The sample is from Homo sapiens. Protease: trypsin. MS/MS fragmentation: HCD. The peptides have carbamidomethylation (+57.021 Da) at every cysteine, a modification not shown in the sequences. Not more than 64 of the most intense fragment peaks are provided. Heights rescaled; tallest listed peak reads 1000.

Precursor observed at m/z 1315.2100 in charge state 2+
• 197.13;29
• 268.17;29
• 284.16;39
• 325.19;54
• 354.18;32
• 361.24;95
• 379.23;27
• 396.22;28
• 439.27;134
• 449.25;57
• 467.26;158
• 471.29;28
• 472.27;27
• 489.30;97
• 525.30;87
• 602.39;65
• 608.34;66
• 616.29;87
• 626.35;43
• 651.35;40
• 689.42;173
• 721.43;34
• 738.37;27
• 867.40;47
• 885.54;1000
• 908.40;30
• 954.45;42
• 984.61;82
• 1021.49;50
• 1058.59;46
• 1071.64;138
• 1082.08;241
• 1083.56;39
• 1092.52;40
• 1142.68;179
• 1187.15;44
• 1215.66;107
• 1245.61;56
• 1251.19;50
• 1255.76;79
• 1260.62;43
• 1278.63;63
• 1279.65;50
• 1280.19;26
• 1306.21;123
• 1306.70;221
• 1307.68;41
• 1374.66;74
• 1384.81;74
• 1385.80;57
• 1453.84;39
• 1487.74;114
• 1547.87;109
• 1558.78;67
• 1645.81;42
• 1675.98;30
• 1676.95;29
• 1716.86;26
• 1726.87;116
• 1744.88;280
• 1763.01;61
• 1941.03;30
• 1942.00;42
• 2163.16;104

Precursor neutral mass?
2628.405 Da [(m/z − 1.00728) × 2].

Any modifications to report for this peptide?
Negative.

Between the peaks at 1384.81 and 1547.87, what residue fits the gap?
Difference 163.06, in line with tyrosine (Y) (residue mass 163.06).

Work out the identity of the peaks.
- 197.13: internal VP
- 268.17: internal GPL
- 284.16: internal SVP
- 354.18: b5
- 361.24: y3
- 439.27: a6
- 449.25: b6-H2O
- 467.26: b6
- 471.29: y4-H2O
- 472.27: y4-NH3
- 489.30: y4
- 525.30: internal PVSLQ
- 602.39: y5
- 616.29: internal PSSESK
- 626.35: internal PVSLQT
- 651.35: b8
- 689.42: y6
- 738.37: b9
- 885.54: y8
- 954.45: b11
- 984.61: y9
- 1071.64: y10
- 1082.08: y20++
- 1142.68: y11
- 1187.15: y22++
- 1215.66: y23++
- 1245.61: b13
- 1251.19: y24++
- 1255.76: y12
- 1306.21: prec-H2O++
- 1306.70: prec-NH3++
- 1374.66: b14
- 1384.81: y13
- 1487.74: b15
- 1547.87: y14
- 1558.78: b16
- 1645.81: b17
- 1675.98: y15
- 1726.87: b18-H2O
- 1744.88: b18
- 1763.01: y16
- 2163.16: y20

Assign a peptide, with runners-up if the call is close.
AGAGPLPSSESKYEIASVPVSLQTLK, 99%